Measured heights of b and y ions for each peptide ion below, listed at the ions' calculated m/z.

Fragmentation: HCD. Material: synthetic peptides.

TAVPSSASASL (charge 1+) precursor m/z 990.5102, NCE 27
173.092	18	b2
219.134	6	y2
272.160	32	b3
290.171	4	y3
369.213	12	b4
377.203	5	y4
448.240	11	y5
456.245	12	b5
535.272	30	y6
543.277	32	b6
614.314	98	b7
622.304	7	y7
701.346	167	b8
719.357	999	y8
772.384	95	b9
818.425	106	y9
859.416	61	b10

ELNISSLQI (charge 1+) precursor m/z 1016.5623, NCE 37
243.134	825	b2
260.160	109	y2
357.177	999	b3
470.261	136	b4

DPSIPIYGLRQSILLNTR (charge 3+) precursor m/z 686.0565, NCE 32
175.119	26	y1
213.087	44	b2
276.167	4	y2
300.119	140	b3
390.210	6	y3
413.203	14	b4
503.294	7	y4
550.830	4	y9^2+
616.378	9	y5
635.883	20	y11^2+
717.415	57	y12^2+
729.462	2	y6
773.957	24	y13^2+
816.494	7	y7
822.483	999	y14^2+
879.025	32	y15^2+
922.541	55	y16^2+
944.552	8	y8
971.068	3	y17^2+

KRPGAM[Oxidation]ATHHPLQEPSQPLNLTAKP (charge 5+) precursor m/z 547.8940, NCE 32
116.071	428	y1
244.166	113	y2
285.203	34	b2
315.203	36	y3
329.179	59	b6^2+
415.221	43	b8^2+
416.250	129	y4
427.261	163	y8^2+
438.568	61	b12^3+
481.254	342	b13^3+
483.751	44	b9^2+
524.268	999	b14^3+
529.334	90	y5
552.280	294	b10^2+
556.619	284	b15^3+
585.630	222	b16^3+
628.316	119	b17^3+
643.377	328	y6
657.348	286	b12^2+
657.350	286	b6
721.378	252	b13^2+
756.461	56	y7
785.402	43	y22^3+
785.899	638	b14^2+
853.514	165	y8
877.941	65	b16^2+
941.971	65	b17^2+
966.494	49	b9
1103.553	60	b10

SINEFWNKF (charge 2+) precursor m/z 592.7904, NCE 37
166.086	400	y1
201.123	999	b2
294.181	940	y2
315.166	424	b3
408.224	877	y3
444.209	223	b4
591.277	26	b5
594.303	622	y4
741.372	408	y5
777.357	28	b6
870.414	140	y6
984.457	465	y7

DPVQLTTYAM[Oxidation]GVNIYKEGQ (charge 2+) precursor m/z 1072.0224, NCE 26
147.076	794	y1
213.087	107	b2
312.155	354	b3
440.214	925	b4
461.235	836	y4
553.298	999	b5
624.299	804	y5
654.346	496	b6
737.383	418	y6
755.393	190	b7
851.426	646	y7
916.448	233	y16^2+
918.457	325	b8
970.477	135	b17^2+
989.494	398	b9
998.988	319	b18^2+
1007.516	380	y9
1154.551	251	y10
1225.588	361	y11
1388.651	208	y12

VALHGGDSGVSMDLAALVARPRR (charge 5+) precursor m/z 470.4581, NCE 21
171.113	104	b2
175.119	26	y1
284.197	9	b3
313.538	19	y8^3+
325.666	42	b7^2+
337.217	39	y9^3+
369.182	29	b8^2+
374.912	56	y10^3+
377.743	50	y6^2+
397.693	70	b9^2+
413.254	125	y11^3+
421.256	12	b4
434.285	67	y7^2+
447.227	41	b10^2+
456.935	165	y12^3+
469.804	297	y8^2+
485.945	999	y13^3+
490.743	78	b11^2+
505.323	439	y9^2+
518.968	117	y14^3+
537.975	73	y15^3+
561.865	207	y10^2+
566.986	29	y16^3+
613.777	73	b13^2+
619.378	559	y11^2+
643.343	65	y19^3+
650.326	44	b7
684.898	127	y12^2+
728.414	288	y13^2+
737.358	26	b8
794.379	321	b9
893.448	80	b10
980.480	16	b11

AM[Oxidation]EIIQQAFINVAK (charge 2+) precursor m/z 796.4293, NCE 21
147.113	107	y1
218.150	310	y2
219.080	286	b2
317.218	123	y3
348.122	420	b3
431.261	562	y4
461.206	838	b4
509.788	8	y9^2+
544.345	219	y5
574.291	572	b5
687.393	117	y12^2+
691.414	352	y6
702.349	246	b6
760.911	58	y13^2+
762.451	434	y7
830.408	245	b7
890.509	538	y8
901.445	258	b8
1018.568	999	y9
1048.513	141	b9
1131.652	935	y10
1161.597	260	b10
1244.736	183	y11
1275.640	76	b11
1373.779	262	y12
1445.746	57	b13

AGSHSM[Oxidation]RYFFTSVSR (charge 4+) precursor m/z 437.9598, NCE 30
129.066	86	b2
175.119	396	y1
181.113	67	y3^2+
224.629	24	y4^2+
262.151	917	y2
275.153	31	y5^2+
353.157	32	b4
361.219	628	y3
372.166	90	b7^2+
448.251	999	y4
453.698	322	b8^2+
511.914	43	y12^3+
527.232	687	b9^2+
549.299	272	y5
600.766	261	b10^2+
698.838	37	y11^2+
1053.457	80	b9

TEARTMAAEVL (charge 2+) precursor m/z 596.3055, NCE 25
132.102	97	y1
231.098	39	b2
231.170	192	y2
360.213	12	y3
381.184	23	b7^2+
416.703	53	b8^2+
458.236	12	b4
481.224	444	b9^2+
530.758	127	b10^2+
559.283	9	b5
690.324	35	b6
761.361	73	b7
832.398	152	b8
961.441	999	b9
1060.509	164	b10

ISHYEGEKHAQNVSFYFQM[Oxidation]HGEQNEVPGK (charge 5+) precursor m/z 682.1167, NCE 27
147.113	53	y1
201.123	37	b2
204.134	70	y2
301.187	999	y3
315.648	10	b5^2+
338.182	70	b3
400.255	97	y4
427.539	14	b11^3+
457.210	9	y12^3+
465.553	87	b12^3+
479.235	9	y9^2+
498.576	72	b13^3+
501.246	33	b4
506.233	34	y13^3+
527.587	115	b14^3+
529.298	21	y5
541.257	11	b9^2+
547.765	22	y10^2+
560.588	62	y14^3+
576.609	17	b15^3+
576.775	25	b10^2+
609.610	28	y15^3+
621.283	54	y11^2+
630.288	45	b5
638.621	10	y16^3+
640.805	58	b11^2+
643.341	37	y6
685.312	91	y12^2+
687.310	13	b6
697.826	268	b12^2+
747.360	132	b13^2+
758.846	276	y13^2+
771.400	18	y7
790.876	174	b14^2+
816.352	28	b7
840.378	208	y14^2+
864.408	156	y22^3+
864.410	156	b15^2+
879.392	24	b22^3+
913.912	138	y15^2+
926.429	17	y24^3+
945.942	67	b16^2+
957.428	169	y16^2+
960.093	15	b24^3+
1003.107	18	b25^3+
1094.522	23	y10